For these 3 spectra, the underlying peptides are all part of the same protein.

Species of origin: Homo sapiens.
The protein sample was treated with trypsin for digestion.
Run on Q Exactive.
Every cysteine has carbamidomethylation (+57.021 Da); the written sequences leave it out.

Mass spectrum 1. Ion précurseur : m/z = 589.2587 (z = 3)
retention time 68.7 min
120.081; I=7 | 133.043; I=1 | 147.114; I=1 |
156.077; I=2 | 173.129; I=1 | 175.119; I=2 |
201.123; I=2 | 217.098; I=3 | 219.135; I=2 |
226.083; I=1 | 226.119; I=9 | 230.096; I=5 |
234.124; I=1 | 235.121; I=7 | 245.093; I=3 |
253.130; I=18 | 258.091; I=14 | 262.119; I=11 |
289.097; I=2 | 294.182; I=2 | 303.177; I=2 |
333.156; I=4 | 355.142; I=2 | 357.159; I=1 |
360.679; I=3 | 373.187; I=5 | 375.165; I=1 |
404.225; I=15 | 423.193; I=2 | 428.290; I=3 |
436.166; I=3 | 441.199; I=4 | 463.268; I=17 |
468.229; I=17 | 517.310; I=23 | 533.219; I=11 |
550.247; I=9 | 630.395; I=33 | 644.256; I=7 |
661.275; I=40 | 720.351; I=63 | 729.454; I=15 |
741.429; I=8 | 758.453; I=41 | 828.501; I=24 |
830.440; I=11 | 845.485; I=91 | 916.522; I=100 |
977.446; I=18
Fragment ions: 156.08 y1 +H, 253.13 y2 +P, 463.27 y4 +PL, 720.35 y6 +PC, 360.68 y6++, 226.12 b3 +GAP, 661.28 b6 +QFC, 235.12 y2-H2O, 644.26 b6-NH3, 355.14 int(PCP), 373.19 int(PQF), 436.17 int(QFC), 468.23 int(PCPL), 533.22 int(PQFC), 120.08 immonium F, 133.04 immonium C(cam)
Best candidate: GAPQFCQPCPCPLPH
Est. probability: 98%

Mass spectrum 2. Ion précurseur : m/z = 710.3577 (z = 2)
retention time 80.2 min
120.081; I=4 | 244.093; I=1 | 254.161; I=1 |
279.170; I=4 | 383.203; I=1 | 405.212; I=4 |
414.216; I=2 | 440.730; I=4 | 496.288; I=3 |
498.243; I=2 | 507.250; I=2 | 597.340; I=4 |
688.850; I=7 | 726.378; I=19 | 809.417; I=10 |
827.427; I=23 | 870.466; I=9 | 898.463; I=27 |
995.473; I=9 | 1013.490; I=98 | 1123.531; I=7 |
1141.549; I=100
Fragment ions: 279.17 y2 +FI, 254.16 b2 +RP, 383.20 b3 +E, 496.29 b4 +L, 597.34 b5 +T, 726.38 b6 +E, 827.43 b7 +T, 414.22 b7++, 898.46 b8 +A, 1013.49 b9 +D, 507.25 b9++, 1141.55 b10 +Q, 809.42 b7-H2O, 405.21 b7-H2O++, 440.73 b8-H2O++, 995.47 b9-H2O, 498.24 b9-H2O++, 1123.53 b10-H2O, 870.47 a8, 244.09 int(DQ), 120.08 immonium F
Best candidate: RPELTETADQFI
Est. probability: 99%

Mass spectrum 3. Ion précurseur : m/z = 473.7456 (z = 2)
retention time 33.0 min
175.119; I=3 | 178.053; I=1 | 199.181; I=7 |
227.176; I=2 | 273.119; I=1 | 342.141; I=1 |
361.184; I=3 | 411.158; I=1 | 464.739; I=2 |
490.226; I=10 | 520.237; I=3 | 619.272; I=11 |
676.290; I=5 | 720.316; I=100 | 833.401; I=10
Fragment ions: 175.12 y1 +R, 361.18 y3 +AN(deam), 490.23 y4 +E, 619.27 y5 +E, 720.32 y6 +T, 833.40 y7 +I, 227.18 b2 +LI, 273.12 y2-NH3, 199.18 a2, 464.74 precursor-H2O++
Best candidate: LITEEAN(deam)R
Est. probability: 99%

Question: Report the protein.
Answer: Laminin subunit alpha-4 (LAMA4, Q16363).